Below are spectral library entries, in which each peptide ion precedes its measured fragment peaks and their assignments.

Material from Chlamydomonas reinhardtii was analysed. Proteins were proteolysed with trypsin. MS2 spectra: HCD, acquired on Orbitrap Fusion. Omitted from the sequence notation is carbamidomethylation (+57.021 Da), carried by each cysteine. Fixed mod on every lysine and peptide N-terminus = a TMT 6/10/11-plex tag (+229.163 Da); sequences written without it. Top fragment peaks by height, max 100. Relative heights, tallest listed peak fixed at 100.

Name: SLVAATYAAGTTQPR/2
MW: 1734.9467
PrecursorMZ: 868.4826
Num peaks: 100
136.075 10 immonium Y
173.149 5
173.463 11
173.483 10
175.118 7 y1
186.154 4
230.170 46 tag ion
248.180 4
255.145 30 y2-NH3
272.172 19 y2
289.208 12 a1
317.202 48 b1
343.255 4
366.179 5
376.276 6
383.203 5 y3-NH3
386.744 4
400.233 5 y3
402.292 24 a2
412.278 6 b2-H2O
430.287 75 b2
442.323 3
459.268 8
459.777 4
480.743 3
501.276 5 y4
501.362 16 a3
503.794 8
529.355 77 b3
539.316 3
544.624 3
572.401 4 a4
600.393 55 b4
600.498 4
643.435 3 a5
658.399 4
659.349 11 y6
662.760 4
671.432 39 b5
728.459 4
730.384 17 y7
744.483 3 a6
754.468 8 b6-H2O
772.478 33 b6
794.419 4
801.422 23 y8
837.432 67
837.945 8
839.211 4
846.467 31
853.474 5
859.481 35 p-H2O++
860.965 6
882.519 3
907.549 5 a7
917.536 11 b7-H2O
935.544 12 b7
954.502 3
964.483 33 y9
988.485 4
1006.577 23 b8
1018.495 4
1021.512 5
1065.537 41 y10
1077.625 16 b9
1078.613 10
1117.501 4
1130.912 3
1134.629 8 b10
1135.647 5
1136.573 52 y11
1163.585 5
1191.650 4
1207.608 100 y12
1209.602 9
1235.689 6 b11
1263.671 4
1289.615 4
1306.674 51 y13
1318.714 5 b12-H2O
1320.704 4
1331.622 4
1336.705 4
1419.772 27 y14
1421.785 7
1446.805 4
1464.775 6 b13
1465.810 3
1506.782 20
1507.764 13
1508.791 5
1516.739 3
1518.739 4
1561.777 3
1563.797 4
1564.827 4
1578.824 40
1579.346 4
1581.840 50
1660.096 3
Match probability: 99%

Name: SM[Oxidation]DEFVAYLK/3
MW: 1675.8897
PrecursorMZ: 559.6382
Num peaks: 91
102.055 5 immonium E
120.081 37 immonium F
136.076 39 immonium Y
136.088 1
143.117 1 int VA-CO
152.362 1
171.113 2 int VA
173.148 1
173.478 6
175.118 1
204.134 1
207.113 10 int AY-CO
219.148 3
230.171 10 tag ion
232.623 1
235.109 4 int AY
245.076 3 int DE
249.159 7 int YL-CO
258.137 1
277.117 1 int EF
277.154 2 int YL
290.136 3
291.435 1
313.652 2
315.170 1
322.658 5
326.715 2 y3++
334.181 1
340.662 2
345.651 2
354.657 13
359.248 1 y1-NH3
364.185 1
375.274 2
376.218 1
376.276 80 y1
405.189 2
414.197 1
428.191 6
429.979 1
432.229 4
446.275 1
462.621 1
464.239 6 b2
477.725 3
488.359 2
489.360 82 y2
498.312 1
513.235 1
515.268 5 b3-CH4SO
545.314 3
579.265 15 b3
592.350 1
616.325 4
634.409 1 y3-H2O
644.310 10 b4-CH4SO
648.325 2
651.418 2
652.293 1
652.424 63 y3
674.357 5
680.311 2 a4
698.556 1
707.301 2
708.308 71 b4
709.167 1
722.466 2
723.461 62 y4
761.428 1
763.385 6
776.353 1
791.380 16 b5-CH4SO
822.534 7 y5
827.385 11 a5
837.368 3 b5-H2O
854.382 3
855.377 100 b5
862.443 3
863.471 1
890.447 7 b6-CH4SO
926.449 4 a6
936.455 1
937.464 2
954.448 26 b6
961.482 12 b7-CH4SO
1025.482 35 b7
1028.497 1
1124.543 1 b8-CH4SO
1188.539 3 b8
1190.526 1
1364.935 1
Match probability: 99%

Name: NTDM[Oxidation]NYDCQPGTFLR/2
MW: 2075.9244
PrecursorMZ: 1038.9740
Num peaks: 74
111.883 2
111.893 1
111.938 3
111.948 1
138.054 1
173.150 1
173.479 3
175.119 6 y1
204.086 1
230.171 8 tag ion
271.175 1 y2-NH3
273.213 3
316.217 2 a1
344.214 6 b1
417.266 2 a2
435.272 2 y3
445.263 3 b2
488.292 1
532.292 5 a3
560.288 16 b3
630.365 2
643.326 2 b4-CH4SO
673.369 3 y6-NH3
690.394 9 y6
703.359 4
707.319 1 b4
757.371 3 b5-CH4SO
818.456 3 y7
821.371 1 b5
872.462 3
892.438 2
920.432 2 b6-CH4SO
947.443 1
948.449 2
948.964 1
961.465 2 y8-NH3
962.949 1
964.442 1
971.456 8
976.451 2
978.484 20 y8
984.449 1
984.962 4
985.465 6
989.460 1
989.938 1
997.972 5
998.462 17
1006.480 1
1006.972 100 p-CH4SO++
1008.457 3
1017.463 1
1018.446 1
1029.972 1 p-H2O++
1030.464 5 p-NH3++
1030.952 4
1035.460 12 b7-CH4SO
1093.512 3 y9
1094.494 1
1099.461 4 b7
1195.497 2 b8-CH4SO
1212.519 1
1256.583 3 y10
1295.543 1
1323.551 6 b9-CH4SO
1324.536 2
1353.574 1 y11-NH3
1370.617 3 y11
1387.542 1 b9
1388.544 1 b9 M+1
1453.659 7 y12-CH4SO
1517.666 1 y12
1551.697 1
1568.673 2 y13-CH4SO
Match probability: 99%

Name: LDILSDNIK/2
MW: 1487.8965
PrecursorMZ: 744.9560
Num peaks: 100
120.080 10
136.075 8
173.148 6
173.469 43
175.118 6
176.159 7
230.170 57 tag ion
248.180 12
315.259 12 a1
322.220 8
343.257 19 b1
375.274 6
376.276 84 y1
380.745 6
384.747 7
414.291 8
419.223 7
420.264 6
433.298 15
458.282 80 b2
473.328 11
475.345 10
489.364 20 y2
527.375 8
529.355 6
534.350 19
542.833 11
546.381 8
571.367 35 b3
591.326 10
603.405 54 y3
642.432 7
643.435 84
645.454 6
654.826 6
655.436 12
665.341 8
668.852 6
684.451 28 b4
690.405 18
702.902 6
706.381 9
711.404 8
711.723 16
712.049 53
712.378 25
712.717 10
718.410 11
718.710 23
719.050 6
720.448 8
725.386 10
734.418 6
735.950 22 p-H2O++
736.449 24 p-NH3++
736.941 10
738.384 7
742.505 25
771.482 13 b5
793.405 7
799.458 6
805.462 38 y5
835.468 10
837.440 24
854.466 10
857.525 6
868.508 7 b6-H2O
869.523 7
879.540 7
883.538 6
885.495 6
886.509 55 b6
894.448 13
918.549 37 y6
971.580 14
972.555 9 a7
989.006 7
989.535 7
991.520 11
993.514 10
997.593 13
1000.550 32 b7
1008.548 9
1031.639 37 y7
1032.623 18
1037.564 6
1038.547 7
1039.076 9
1085.642 9 a8
1113.632 19 b8
1120.551 7
1122.564 14
1131.637 10
1146.657 29 y8
1259.742 16
1313.771 10
1314.737 8
1330.750 7
1331.778 100
1333.791 58
Match probability: 99%

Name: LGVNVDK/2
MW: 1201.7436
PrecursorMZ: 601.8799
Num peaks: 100
116.178 1
116.401 2
116.412 1
116.513 1
120.080 2
136.076 2
150.464 2
150.590 1
173.150 6
173.464 3
173.483 3
175.119 6
176.160 4
186.153 2
229.169 2
230.171 62 tag ion
248.181 2
301.246 1
313.243 2
315.260 17 a1
329.241 2
330.272 2
343.205 1
343.254 29 b1
375.276 2
376.276 57 y1
400.276 13 b2
433.301 2
471.350 8 a3
489.360 2
491.303 13 y2
498.344 1
499.346 15 b3
516.371 2
518.354 2
524.321 2
528.333 1
539.359 5
546.384 2
570.375 7
570.873 7
572.367 1 y3-H2O
579.353 2
579.870 2
580.390 1
585.392 2 a4
585.789 1
590.374 9 y3
592.879 8 p-H2O++
593.371 18 p-NH3++
595.646 2
595.982 3
607.318 2
612.387 2
613.389 16 b4
632.818 1
643.293 4
656.392 2
662.391 1
663.392 2
670.447 1
676.389 2
684.468 5
687.397 4
703.395 3
704.417 26 y4
705.409 6
712.464 7 b5
723.350 3
744.413 1
750.432 2
782.541 3
803.486 7 y5
804.476 1
809.475 2 b6-H2O
810.474 2
815.466 1
816.449 2
823.408 4
823.920 6
824.416 12
826.488 2
827.486 45 b6
841.498 3
845.495 12
846.509 4
859.508 10
860.507 48 y6
891.495 2
892.517 2
972.565 2
973.593 21
999.580 1
1027.617 4
1028.603 4
1029.635 4
1030.620 10
1044.626 6
1045.626 59
1047.639 100
Match probability: 98%